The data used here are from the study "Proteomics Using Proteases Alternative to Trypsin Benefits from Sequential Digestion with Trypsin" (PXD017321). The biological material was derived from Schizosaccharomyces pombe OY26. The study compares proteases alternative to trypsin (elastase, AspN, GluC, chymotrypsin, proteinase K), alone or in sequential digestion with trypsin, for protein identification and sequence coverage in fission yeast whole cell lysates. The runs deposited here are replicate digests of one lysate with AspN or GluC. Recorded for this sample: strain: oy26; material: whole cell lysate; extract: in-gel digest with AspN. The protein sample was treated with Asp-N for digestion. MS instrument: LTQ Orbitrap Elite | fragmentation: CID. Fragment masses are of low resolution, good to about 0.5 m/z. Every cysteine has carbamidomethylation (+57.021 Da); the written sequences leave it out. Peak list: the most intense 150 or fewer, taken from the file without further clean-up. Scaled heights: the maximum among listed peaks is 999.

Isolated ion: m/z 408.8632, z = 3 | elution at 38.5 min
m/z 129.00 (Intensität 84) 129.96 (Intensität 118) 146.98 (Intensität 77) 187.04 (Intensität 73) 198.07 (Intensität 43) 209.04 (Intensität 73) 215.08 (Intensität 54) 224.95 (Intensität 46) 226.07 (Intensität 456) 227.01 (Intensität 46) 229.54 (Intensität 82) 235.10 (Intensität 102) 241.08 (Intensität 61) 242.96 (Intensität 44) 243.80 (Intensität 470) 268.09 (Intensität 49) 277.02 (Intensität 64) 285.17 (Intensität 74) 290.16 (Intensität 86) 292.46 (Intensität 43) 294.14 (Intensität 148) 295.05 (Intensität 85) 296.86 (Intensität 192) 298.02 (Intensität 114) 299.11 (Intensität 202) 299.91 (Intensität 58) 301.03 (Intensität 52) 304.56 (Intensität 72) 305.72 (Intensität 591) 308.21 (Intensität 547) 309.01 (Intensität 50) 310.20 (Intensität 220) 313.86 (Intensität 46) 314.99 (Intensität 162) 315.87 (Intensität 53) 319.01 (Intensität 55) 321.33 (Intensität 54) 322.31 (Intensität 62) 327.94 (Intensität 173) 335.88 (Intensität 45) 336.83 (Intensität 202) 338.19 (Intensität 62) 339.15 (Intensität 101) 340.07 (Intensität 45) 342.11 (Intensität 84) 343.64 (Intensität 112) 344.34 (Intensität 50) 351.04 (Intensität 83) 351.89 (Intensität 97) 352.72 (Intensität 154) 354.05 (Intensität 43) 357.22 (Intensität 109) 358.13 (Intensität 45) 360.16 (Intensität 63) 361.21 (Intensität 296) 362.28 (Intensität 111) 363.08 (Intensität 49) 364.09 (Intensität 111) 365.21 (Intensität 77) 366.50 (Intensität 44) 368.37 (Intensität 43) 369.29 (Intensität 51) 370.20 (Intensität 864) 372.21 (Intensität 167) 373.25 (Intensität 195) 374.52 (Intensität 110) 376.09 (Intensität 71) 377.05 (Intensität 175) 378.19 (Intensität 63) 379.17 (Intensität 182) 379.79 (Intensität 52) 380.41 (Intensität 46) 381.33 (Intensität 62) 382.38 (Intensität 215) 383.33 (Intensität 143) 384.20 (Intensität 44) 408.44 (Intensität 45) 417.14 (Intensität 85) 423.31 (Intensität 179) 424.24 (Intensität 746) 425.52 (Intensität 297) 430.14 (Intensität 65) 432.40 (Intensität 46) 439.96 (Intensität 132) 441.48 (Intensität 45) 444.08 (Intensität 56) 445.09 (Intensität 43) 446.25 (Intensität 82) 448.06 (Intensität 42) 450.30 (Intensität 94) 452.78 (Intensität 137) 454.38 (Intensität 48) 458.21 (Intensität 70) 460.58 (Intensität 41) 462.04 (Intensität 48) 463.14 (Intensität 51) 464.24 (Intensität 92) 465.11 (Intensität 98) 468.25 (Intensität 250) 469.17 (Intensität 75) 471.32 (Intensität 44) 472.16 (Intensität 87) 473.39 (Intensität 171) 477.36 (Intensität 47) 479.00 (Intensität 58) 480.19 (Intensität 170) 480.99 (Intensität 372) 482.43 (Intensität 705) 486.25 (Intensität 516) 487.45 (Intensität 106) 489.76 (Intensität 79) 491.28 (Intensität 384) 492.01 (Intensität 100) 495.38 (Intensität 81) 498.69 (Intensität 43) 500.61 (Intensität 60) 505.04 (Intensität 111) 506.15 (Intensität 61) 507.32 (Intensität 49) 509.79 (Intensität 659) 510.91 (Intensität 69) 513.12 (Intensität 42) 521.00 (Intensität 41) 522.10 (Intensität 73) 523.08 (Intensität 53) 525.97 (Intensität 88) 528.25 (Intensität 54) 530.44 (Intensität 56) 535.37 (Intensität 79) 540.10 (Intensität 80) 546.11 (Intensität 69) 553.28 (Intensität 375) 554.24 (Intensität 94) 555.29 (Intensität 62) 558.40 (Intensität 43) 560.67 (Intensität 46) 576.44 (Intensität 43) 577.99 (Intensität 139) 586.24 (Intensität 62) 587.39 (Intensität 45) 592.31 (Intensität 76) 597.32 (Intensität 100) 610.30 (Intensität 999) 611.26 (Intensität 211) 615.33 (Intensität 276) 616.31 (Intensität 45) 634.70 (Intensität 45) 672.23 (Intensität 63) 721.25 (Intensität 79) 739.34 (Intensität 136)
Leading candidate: DKLEEGENYK [almost certain, 99%]
PTMs: none; Formula: C52H81N13O21; Monoisotopic mass: 1223.5670 Da; Precursor mass error: +0.6 ppm; Explained intensity: 36%; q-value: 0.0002; Protein match: Probable glutamate--tRNA ligase, cytoplasmic (gus1, O13775); Position in protein: 642-651; Precursor neutral mass: 1223.568 Da; Order not shown by the fragments: D1-K2, Y9-K10
Annotated peaks: 243.80 b4++, 305.72 y5++, 308.21 b5++, 310.20 y2+, 336.83 b6++, 357.22 b3+, 370.20 y6++, 424.24 y3+, 468.25 b4-H2O+, 469.17 b4-H2O+ iso1, 486.25 b4+, 491.28 y8++, 553.28 y4+, 554.24 y4+ iso1, 597.32 b5-H2O+, 610.30 y5+, 611.26 y5+ iso1, 615.33 b5+, 616.31 b5+ iso1, 739.34 y6+